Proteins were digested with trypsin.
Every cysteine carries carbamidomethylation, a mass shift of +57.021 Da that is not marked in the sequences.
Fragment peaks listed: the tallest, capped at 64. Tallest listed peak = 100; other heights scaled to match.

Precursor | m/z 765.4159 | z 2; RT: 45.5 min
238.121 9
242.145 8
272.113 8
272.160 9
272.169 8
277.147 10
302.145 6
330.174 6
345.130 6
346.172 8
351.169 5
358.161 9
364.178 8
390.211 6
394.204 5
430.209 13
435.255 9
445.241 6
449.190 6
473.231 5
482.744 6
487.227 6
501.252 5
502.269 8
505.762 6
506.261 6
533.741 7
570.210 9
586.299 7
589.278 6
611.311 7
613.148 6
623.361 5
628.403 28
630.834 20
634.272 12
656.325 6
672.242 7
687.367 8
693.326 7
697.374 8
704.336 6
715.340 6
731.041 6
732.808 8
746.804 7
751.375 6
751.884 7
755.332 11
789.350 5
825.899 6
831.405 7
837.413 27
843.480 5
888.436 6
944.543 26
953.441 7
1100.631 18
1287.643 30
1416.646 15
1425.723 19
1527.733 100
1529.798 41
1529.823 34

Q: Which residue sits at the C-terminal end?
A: K (lysine).

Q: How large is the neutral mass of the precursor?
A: That works out to 1528.817 Da: (m/z − 1.00728) × 2.

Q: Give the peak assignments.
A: y6 628.403; y8 +TN 843.480; y9 +T 944.543; y11 +GV 1100.631; y12++ +C 630.834; y13++ +I 687.367; b4 430.209; b5 +G 487.227; b6 +V 586.299; precursor 1529.823

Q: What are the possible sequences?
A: GVICGVTTNPSLIAK
Confidence: firm